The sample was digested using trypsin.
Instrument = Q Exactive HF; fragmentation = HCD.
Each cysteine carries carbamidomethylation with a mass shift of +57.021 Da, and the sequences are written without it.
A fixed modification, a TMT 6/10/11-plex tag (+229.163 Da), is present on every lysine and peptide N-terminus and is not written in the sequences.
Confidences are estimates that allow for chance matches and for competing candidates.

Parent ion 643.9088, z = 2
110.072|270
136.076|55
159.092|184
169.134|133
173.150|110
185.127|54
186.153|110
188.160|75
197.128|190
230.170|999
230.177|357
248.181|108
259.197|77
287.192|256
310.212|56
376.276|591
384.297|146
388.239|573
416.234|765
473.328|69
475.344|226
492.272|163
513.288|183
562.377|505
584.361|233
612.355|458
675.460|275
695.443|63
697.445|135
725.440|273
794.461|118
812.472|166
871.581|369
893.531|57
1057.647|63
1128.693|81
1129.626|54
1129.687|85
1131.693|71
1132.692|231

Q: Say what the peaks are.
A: [(169.134, "PV-CO internal"), (197.128, "PV internal"), (230.170, "intact tag"), (259.197, "a1"), (287.192, "b1"), (310.212, "PVI internal"), (376.276, "y1"), (388.239, "a2"), (416.234, "b2"), (475.344, "y2"), (513.288, "b3"), (562.377, "y3"), (584.361, "a4"), (612.355, "b4"), (675.460, "y4"), (697.445, "a5"), (725.440, "b5"), (794.461, "b6-H2O"), (812.472, "b6"), (871.581, "y6"), (893.531, "b7-H2O")]

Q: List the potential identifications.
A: GEPVISVK
Chance of being right: 99%

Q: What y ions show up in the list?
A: y1, y2, y3, y4 and y6.